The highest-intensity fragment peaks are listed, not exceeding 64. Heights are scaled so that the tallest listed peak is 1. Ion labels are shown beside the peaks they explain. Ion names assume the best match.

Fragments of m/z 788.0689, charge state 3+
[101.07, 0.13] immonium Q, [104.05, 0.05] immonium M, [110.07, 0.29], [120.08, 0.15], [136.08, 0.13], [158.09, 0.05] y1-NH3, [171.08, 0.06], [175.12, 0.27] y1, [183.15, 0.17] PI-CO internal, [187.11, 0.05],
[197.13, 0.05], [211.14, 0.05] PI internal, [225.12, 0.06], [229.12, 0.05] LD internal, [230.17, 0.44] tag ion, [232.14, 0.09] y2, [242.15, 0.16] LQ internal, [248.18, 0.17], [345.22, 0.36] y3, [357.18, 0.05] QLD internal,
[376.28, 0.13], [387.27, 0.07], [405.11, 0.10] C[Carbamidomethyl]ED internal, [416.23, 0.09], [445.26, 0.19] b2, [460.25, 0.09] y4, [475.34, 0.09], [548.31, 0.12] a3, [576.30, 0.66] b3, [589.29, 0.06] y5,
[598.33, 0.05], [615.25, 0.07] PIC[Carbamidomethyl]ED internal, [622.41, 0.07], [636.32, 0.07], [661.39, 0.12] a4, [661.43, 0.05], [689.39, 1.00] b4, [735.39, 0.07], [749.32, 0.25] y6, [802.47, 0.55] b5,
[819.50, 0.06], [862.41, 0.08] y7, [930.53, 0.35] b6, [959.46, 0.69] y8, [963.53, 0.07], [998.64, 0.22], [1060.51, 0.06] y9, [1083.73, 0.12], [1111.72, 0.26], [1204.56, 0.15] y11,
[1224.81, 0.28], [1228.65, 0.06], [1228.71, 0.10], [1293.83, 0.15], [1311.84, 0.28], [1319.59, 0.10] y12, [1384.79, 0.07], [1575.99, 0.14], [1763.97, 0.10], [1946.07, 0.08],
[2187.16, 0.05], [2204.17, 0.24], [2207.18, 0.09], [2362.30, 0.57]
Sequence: [TMT6plex]-TNMLLQLDGSTPIC[Carbamidomethyl]EDIGR
Assignment confidence: very high, 99%
PTMs: a TMT 6/10/11-plex tag on the N-terminus and carbamidomethylation on C14
Precursor mass error: -1.0 ppm
Bond coverage: 16 of 18
From protein: Mitochondrial-processing peptidase subunit beta (PMPCB, O75439)
Position in protein: 406-424
Measured neutral mass: 2361.185 Da

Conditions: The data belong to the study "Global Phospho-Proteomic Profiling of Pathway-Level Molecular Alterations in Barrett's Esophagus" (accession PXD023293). The sample analysed here came from Homo sapiens. Sample conditions: material: esophageal biopsy; multiplexed: Barrett's esophagus, paired adjacent normal and non-Barrett's control biopsies. Enzyme: trypsin. Acquisition instrument: Q Exactive HF-X. Processing: isotope clusters collapsed and converted to charge 1; other peaks left as measured.